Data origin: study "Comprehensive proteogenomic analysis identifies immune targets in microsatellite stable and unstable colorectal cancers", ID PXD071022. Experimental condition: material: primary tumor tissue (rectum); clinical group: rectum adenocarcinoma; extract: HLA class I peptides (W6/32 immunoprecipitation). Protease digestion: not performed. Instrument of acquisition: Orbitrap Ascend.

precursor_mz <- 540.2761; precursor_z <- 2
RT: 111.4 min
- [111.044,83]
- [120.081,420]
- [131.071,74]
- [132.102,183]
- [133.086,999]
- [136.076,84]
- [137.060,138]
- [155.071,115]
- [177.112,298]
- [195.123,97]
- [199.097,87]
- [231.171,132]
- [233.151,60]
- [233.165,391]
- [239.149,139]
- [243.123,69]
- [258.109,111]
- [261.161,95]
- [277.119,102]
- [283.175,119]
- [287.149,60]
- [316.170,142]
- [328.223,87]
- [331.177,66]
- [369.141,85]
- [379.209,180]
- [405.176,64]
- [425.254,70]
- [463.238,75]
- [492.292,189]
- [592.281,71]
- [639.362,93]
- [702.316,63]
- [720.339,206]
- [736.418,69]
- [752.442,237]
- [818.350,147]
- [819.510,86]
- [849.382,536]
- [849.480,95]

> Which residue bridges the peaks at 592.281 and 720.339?
The gap comes to 128.058. The residue that fits is glutamine (Q), residue mass 128.059.

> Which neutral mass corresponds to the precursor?
Subtract 1.00728 from the m/z and multiply the result by 2: 1078.538 Da.

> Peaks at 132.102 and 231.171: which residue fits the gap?
It works out to 99.069, which fits valine (V) (residue mass 99.068).

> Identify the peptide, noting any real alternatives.
MALFEQEVL (0.99)

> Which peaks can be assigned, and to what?
immonium F (120.081), y1 (132.102), y2 (231.171), b3 (316.170), internal FEQ (405.176), b4 (463.238), b5 (592.281), b6 (720.339), b7 (849.382)

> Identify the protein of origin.
RNA-binding protein 42 (RBM42, Q9BTD8), residues 41 to 49.

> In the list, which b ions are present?
b3, b4, b5, b6 and b7.

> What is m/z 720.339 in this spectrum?
The peak at m/z 720.339 belongs to b6, i.e. the first 6 residues (MALFEQ), charge 1+.

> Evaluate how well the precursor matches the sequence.
Error in ppm: +0.7 (calculated m/z 540.2757).